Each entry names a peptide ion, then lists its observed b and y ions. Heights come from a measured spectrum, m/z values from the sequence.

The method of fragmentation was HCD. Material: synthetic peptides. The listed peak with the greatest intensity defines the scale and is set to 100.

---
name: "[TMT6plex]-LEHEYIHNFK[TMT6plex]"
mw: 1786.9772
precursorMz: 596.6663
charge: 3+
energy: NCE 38
x: [305.182,343.254,369.703,376.276,387.727,451.234,472.297,507.777,523.344,576.306,609.356,633.327,637.387,738.398,774.446,887.530,901.462,1014.546,1050.593]
intensity: [47,6,100,48,36,36,39,5,59,9,36,7,95,65,39,6,52,22,4]
label: ["b3(2+)","b1","b4(2+)","y1","y4(2+)","b5(2+)","b2","b6(2+)","y2","b7(2+)","b3","b8(2+)","y3","b4","y4","y5","b5","b6","y6"]

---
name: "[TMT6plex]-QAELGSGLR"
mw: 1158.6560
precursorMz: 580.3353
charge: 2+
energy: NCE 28
x: [175.119,288.203,345.224,358.229,429.266,489.278,558.308,602.362,671.393,728.414,731.405,802.442,872.468,985.552]
intensity: [100,4,4,76,16,17,80,61,17,10,10,31,25,27]
label: ["y1","y2","y3","b1","b2","y5","b3","y6","b4","b5","y7","y8","b7","b8"]

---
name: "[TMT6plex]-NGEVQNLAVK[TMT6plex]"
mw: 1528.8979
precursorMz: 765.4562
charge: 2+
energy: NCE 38
x: [344.213,376.276,401.235,475.344,530.277,546.381,629.346,659.465,773.508,871.447,901.567,984.531,1000.635,1055.568,1154.637,1186.699]
intensity: [38,100,13,47,82,46,39,20,21,47,18,30,10,29,16,10]
label: ["b1","y1","b2","y2","b3","y3","b4","y4","y5","b6","y6","b7","y7","b8","b9","y9"]

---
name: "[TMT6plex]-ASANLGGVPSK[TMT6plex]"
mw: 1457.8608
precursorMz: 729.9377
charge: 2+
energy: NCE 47
x: [301.207,376.276,387.240,388.239,459.276,463.308,560.361,573.319,659.429,686.403,716.450,743.425,773.472,800.446,886.556,899.515]
intensity: [90,61,4,82,48,21,100,80,7,18,3,28,10,44,2,6]
label: ["b1","y1","y6(2+)","b2","b3","y2","y3","b4","y4","b5","y5","b6","y6","b7","y7","b8"]

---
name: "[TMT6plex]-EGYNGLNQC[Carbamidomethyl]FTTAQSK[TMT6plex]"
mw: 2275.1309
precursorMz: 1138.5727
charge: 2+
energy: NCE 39
x: [359.213,376.276,416.234,463.308,579.298,591.366,662.403,693.341,750.362,763.451,863.446,864.499,977.489,1011.567,1105.548,1171.598,1265.578,1299.656,1413.699]
intensity: [82,93,54,100,51,74,67,75,78,55,49,54,60,35,24,22,16,10,15]
label: ["b1","y1","b2","y2","b3","y3","y4","b4","b5","y5","b6","y6","b7","y7","b8","y8","b9","y9","y10"]

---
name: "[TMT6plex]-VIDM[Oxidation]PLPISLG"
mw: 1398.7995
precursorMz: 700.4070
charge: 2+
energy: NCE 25
x: [189.123,276.155,442.323,486.292,557.350,696.429,704.385,914.522,1124.659,1211.691]
intensity: [4,8,1,39,5,2,31,100,12,3]
label: ["y2","y3","b2","y5","b3","y7","b4","b6","b8","b9"]

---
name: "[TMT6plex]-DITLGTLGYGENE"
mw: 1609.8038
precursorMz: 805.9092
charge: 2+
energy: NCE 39
x: [148.060,262.103,345.197,458.281,559.329,672.413,729.434,830.482,943.566,1000.588,1163.651,1220.672]
intensity: [16,46,88,58,100,59,79,96,24,66,5,4]
label: ["y1","y2","b1","b2","b3","b4","b5","b6","b7","b8","b9","b10"]

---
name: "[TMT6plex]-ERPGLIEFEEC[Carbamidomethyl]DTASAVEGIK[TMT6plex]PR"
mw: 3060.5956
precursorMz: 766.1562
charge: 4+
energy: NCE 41
x: [175.119,248.176,258.161,272.172,315.218,335.198,359.213,371.760,391.740,400.271,448.282,464.793,512.803,514.327,515.314,549.845,586.337,593.361,628.880,629.430,650.859,669.388,679.404,715.380,736.917,742.514,795.395,799.535,816.932,817.419,852.909,895.556,903.432,928.578,938.951,945.975,982.467,1024.599,1027.646,1098.683,1171.667,1185.715,1256.752,1300.710,1357.800,1429.752,1472.827]
intensity: [44,100,4,46,3,8,14,3,16,52,21,7,94,15,39,13,50,29,25,19,100,6,29,78,9,4,18,46,19,15,95,7,18,47,10,4,9,24,33,19,5,29,12,10,7,5,5]
label: ["y1","y4(3+)","b2(2+)","y2","y3(2+)","b4(2+)","b1","y4(2+)","b5(2+)","y5(2+)","b6(2+)","y6(2+)","b7(2+)","y7(2+)","b2","y8(2+)","b8(2+)","y9(2+)","y10(2+)","y3","b9(2+)","b4","y11(2+)","b10(2+)","y12(2+)","y4","b11(2+)","y5","y13(2+)","y20(3+)","b12(2+)","b6","b13(2+)","y6","b14(2+)","y15(2+)","b15(2+)","b7","y7","y8","b8","y9","y10","b9","y11","b10","y12"]

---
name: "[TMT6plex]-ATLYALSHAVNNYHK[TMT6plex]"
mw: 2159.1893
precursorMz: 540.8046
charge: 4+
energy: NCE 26
x: [257.171,338.703,376.276,395.724,402.255,404.554,433.565,452.746,471.260,494.939,502.280,513.335,515.339,537.798,543.811,549.293,579.329,595.648,606.328,649.844,678.402,685.885,706.386,741.904,742.907,749.440,824.438,862.524,949.556]
intensity: [42,12,74,5,5,45,52,12,32,18,51,65,38,100,32,13,35,17,81,92,38,10,16,8,49,60,14,18,20]
label: ["y2(2+)","y3(2+)","y1","y4(2+)","b2","y8(3+)","y9(3+)","y5(2+)","y10(3+)","y11(3+)","y6(2+)","y2","b3","y7(2+)","b8(2+)","y12(3+)","b9(2+)","b14(3+)","y8(2+)","y9(2+)","b4","b11(2+)","y10(2+)","y11(2+)","b12(2+)","b5","b13(2+)","b6","b7"]

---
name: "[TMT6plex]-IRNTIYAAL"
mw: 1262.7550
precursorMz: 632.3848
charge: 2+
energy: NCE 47
x: [132.102,203.139,274.176,343.254,357.727,414.269,495.800,499.355,531.319,613.398,714.446,827.530,921.515,990.593,1061.630]
intensity: [64,35,1,29,100,49,43,14,9,7,22,21,2,11,3]
label: ["y1","y2","y3","b1","b4(2+)","b5(2+)","b6(2+)","b2","b7(2+)","b3","b4","b5","y8","b6","b7"]

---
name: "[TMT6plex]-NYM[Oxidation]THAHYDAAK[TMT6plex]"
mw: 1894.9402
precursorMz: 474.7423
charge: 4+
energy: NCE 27
x: [224.160,259.679,344.213,367.510,376.276,381.203,398.724,421.864,446.713,447.313,460.206,467.253,482.231,483.885,502.772,507.276,507.565,518.350,550.761,571.301,621.825,632.293,633.377,689.806,725.325,796.440,963.456]
intensity: [5,3,2,2,51,2,2,2,3,41,100,2,5,36,2,8,6,30,30,4,6,3,12,20,14,2,2]
label: ["y2(2+)","y3(2+)","b1","b7(3+)","y1","y8(3+)","y5(2+)","b8(3+)","b5(2+)","y2","b9(3+)","y6(2+)","b6(2+)","b10(3+)","y7(2+)","b2","b11(3+)","y3","b7(2+)","y8(2+)","y9(2+)","b8(2+)","y4","b9(2+)","b10(2+)","y5","b6"]

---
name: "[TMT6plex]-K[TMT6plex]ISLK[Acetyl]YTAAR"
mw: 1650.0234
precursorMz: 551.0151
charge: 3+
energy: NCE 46
x: [175.119,246.156,294.218,317.193,350.760,394.276,418.241,450.818,535.871,581.304,587.428,617.402,667.926,700.512,703.445,751.410,787.544,864.494,900.628,951.526,1064.610,1070.734]
intensity: [100,11,41,14,20,60,20,27,61,19,15,10,3,4,1,12,7,5,3,14,12,3]
label: ["y1","y2","b1(2+)","y3","b2(2+)","b3(2+)","y4","b4(2+)","b5(2+)","y5","b1","b6(2+)","b7(2+)","b2","b8(2+)","y6","b3","y7","b4","y8","y9","b5"]